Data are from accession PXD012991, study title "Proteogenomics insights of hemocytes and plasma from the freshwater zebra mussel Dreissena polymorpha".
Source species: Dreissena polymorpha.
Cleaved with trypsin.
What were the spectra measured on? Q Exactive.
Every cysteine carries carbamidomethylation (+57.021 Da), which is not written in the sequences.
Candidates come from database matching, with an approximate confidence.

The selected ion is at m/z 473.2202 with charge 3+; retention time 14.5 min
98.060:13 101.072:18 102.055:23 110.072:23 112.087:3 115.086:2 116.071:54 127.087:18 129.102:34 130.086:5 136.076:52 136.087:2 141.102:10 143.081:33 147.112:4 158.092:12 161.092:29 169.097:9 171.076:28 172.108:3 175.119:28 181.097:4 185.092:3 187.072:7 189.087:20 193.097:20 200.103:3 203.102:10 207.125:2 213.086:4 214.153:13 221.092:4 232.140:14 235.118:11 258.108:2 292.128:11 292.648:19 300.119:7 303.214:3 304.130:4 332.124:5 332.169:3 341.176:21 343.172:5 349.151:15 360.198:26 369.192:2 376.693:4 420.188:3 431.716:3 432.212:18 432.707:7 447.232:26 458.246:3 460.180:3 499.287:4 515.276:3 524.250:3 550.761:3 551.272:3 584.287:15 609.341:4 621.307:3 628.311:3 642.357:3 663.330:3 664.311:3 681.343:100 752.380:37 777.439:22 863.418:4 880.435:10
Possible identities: {"STEGYQAPHSGQR": "99%"}
Modified residues: none
Elemental formula: C58H88N20O22
Calculated monoisotopic mass: 1416.6382 Da
Explained intensity: 69%
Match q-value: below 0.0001
From protein: SRCR domain-containing protein (DPMN_026700, A0A9D4LT44)
Residues: 31-43
Neutral mass: 1416.639 Da
Order taken from the database: S1-T2, G4-Y5, G11-Q12
Fragment assignments:
  101.072 immonium Q
  102.055 immonium E
  110.072 immonium H
  112.087 immonium R-NH3
  136.076 immonium Y
  141.102 internal AP-CO
  158.092 y(1)-NH3
  161.092 a(2)
  169.097 internal AP
  171.076 b(2)-H2O
  172.108 internal QA-CO
  175.119 y(1)
  187.072 internal EG
  189.087 b(2)
  193.097 internal GY-CO
  200.103 internal QA
  207.125 internal PH-CO
  221.092 internal GY
  235.118 internal PH
  292.128 internal YQ
  292.648 y(5)++
  300.119 b(3)-H2O
  332.169 y(6)-H2O++
  341.176 y(6)++
  343.172 y(3)-NH3
  349.151 internal GYQ
  360.198 y(3)
  376.693 y(7)++
  420.188 internal GYQA
  431.716 y(8)-H2O++
  432.212 y(8)-NH3++
  447.232 y(4)
  550.761 y(10)++
  584.287 y(5)
  663.330 y(6)-H2O
  664.311 y(6)-NH3
  681.343 y(6)
  752.380 y(7)
  863.418 y(8)-NH3
  880.435 y(8)